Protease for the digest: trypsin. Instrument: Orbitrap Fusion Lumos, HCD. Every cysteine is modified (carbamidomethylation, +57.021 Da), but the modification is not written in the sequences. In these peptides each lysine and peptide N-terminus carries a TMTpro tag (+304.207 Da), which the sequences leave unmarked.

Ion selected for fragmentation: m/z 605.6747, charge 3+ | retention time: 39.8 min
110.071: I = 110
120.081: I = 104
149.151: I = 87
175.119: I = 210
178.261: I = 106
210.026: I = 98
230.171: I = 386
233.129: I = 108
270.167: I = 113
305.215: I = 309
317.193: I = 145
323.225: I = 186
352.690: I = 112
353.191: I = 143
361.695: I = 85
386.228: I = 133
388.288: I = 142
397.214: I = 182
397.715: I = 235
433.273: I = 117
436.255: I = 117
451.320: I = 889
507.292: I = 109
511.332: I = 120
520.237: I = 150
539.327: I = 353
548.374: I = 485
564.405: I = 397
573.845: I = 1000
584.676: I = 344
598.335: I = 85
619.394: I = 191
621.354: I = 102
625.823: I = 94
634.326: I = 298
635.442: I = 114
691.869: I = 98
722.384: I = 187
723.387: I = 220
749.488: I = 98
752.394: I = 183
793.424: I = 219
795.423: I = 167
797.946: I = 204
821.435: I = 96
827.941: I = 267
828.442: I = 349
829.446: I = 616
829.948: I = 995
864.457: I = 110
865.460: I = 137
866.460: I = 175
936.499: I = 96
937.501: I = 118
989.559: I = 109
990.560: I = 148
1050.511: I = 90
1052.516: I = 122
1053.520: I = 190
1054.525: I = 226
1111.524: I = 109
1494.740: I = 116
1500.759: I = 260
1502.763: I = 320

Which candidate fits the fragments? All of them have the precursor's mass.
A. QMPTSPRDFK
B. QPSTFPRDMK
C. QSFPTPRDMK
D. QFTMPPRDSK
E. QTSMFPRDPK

E, sequence QTSMFPRDPK.

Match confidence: confident, 99%
Peak annotations: [(451.320, "y(1)+"), (548.374, "y(2)+"), (691.869, "y(9)++"), (433.273, "b(1)+"), (621.354, "b(3)+"), (752.394, "b(4)+"), (634.326, "b(8)++"), (120.081, "F immonium"), (305.215, "cleaved tag")]
Likely co-fragmented peptide: MATNAAAQNAIK, 3+, precursor 604.68. Ions: b(2)+ 507.292, y(2)+ 564.405, y(3)+ 635.442, b(4)+ 722.384, y(4)+ 749.488, b(5)+ 793.424, b(6)+ 864.457